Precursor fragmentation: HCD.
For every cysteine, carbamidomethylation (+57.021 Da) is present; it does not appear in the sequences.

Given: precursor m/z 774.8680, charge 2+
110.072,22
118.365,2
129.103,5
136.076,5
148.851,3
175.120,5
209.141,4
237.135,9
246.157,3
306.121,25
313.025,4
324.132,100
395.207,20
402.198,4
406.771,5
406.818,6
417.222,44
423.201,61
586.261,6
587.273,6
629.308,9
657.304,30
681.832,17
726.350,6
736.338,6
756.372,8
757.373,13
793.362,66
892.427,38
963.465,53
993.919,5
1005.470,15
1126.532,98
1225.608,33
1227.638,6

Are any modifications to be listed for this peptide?
No reportable modification.

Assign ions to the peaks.
175.120 [y1], 417.222 [y4], 736.338 [y7], 793.362 [y8], 892.427 [y9], 963.465 [y10], 1126.532 [y11], 1225.608 [y12], 681.832 [y13(2+)], 324.132 [b3], 423.201 [b4], 586.261 [b5], 657.304 [b6], 756.372 [b7], 306.121 [b3-H2O], 395.207 [a4], 629.308 [a6], 209.141 [int(HV-CO)], 237.135 [int(HV)], 110.072 [immonium H], 136.076 [immonium Y]

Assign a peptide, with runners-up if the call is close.
GEHVYAVGGFDGANR (99%)

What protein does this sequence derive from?
Kelch-like protein 10 (KLHL10, Q6JEL2), residues 479 to 493.

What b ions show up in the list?
b3, b4, b5, b6 and b7.

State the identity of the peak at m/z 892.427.
m/z 892.427 = y9; the last 9 residues (VGGFDGANR), charge 1+.

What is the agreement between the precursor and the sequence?
Calculated m/z 774.8631 implies an error of +6.3 ppm.